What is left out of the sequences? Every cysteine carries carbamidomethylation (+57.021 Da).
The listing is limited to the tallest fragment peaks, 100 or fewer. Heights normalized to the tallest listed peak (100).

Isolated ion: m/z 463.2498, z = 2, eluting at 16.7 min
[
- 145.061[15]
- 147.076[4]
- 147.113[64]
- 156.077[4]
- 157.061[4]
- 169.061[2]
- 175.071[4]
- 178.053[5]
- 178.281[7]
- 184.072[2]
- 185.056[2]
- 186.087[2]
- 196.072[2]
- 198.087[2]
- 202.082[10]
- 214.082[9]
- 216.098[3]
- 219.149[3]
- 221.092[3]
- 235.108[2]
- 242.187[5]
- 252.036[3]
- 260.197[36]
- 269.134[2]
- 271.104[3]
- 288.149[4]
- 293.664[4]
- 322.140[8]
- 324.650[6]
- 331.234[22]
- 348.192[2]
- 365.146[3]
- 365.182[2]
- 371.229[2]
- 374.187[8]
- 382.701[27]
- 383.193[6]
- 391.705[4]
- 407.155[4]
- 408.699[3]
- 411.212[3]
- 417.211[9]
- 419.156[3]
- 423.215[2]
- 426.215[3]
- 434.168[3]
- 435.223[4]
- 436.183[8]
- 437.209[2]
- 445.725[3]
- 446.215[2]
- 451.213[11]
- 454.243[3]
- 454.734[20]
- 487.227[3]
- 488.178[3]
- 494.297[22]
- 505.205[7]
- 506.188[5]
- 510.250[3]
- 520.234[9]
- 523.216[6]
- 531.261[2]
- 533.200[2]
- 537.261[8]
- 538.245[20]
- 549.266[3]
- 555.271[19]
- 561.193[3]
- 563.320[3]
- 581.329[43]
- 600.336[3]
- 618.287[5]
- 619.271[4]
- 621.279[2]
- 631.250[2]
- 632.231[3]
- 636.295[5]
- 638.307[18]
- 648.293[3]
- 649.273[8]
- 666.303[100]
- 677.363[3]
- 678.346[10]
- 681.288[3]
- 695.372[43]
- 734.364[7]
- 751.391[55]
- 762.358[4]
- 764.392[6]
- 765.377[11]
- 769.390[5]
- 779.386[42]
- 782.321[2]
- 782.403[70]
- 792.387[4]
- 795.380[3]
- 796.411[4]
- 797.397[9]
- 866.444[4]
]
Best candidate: RMYSQLK (prob. 0.99)
Mass error: -0.1 ppm | Matched intensity: 43% | Cleavages seen: 6 of 6 | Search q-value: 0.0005 | Protein's organism: Homo sapiens | Observed mass: 924.485 Da | Order not fixed by the main ion series: none
Identified fragments:
* 147.11 = y1
* 198.09 = int SQ-H2O
* 216.10 = int SQ
* 242.19 = y2-H2O
* 260.20 = y2
* 288.15 = b2
* 324.65 = b5-H2O(2+)
* 371.23 = y3-NH3
* 423.22 = a3
* 451.21 = b3
* 454.24 = p-H2O(2+)
* 454.73 = p-NH3(2+)
* 510.25 = a4
* 520.23 = b4-H2O
* 538.25 = b4
* 638.31 = a5
* 648.29 = b5-H2O
* 649.27 = b5-NH3
* 666.30 = b5
* 751.39 = a6
* 762.36 = b6-NH3
* 769.39 = y6
* 779.39 = b6
Probably mixed in: GSSNSYAIK [z=2] - b2 145.06, y3 331.23, y4 494.30, y5 581.33, y6 695.37, y7 782.40

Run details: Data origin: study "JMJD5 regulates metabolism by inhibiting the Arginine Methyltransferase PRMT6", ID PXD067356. The study covers Homo sapiens and Mus musculus. Sample conditions: genotype: JMJD5 catalytically dead mutant. Cleavage enzyme: trypsin. Run on Orbitrap Fusion Lumos, fragmented with HCD.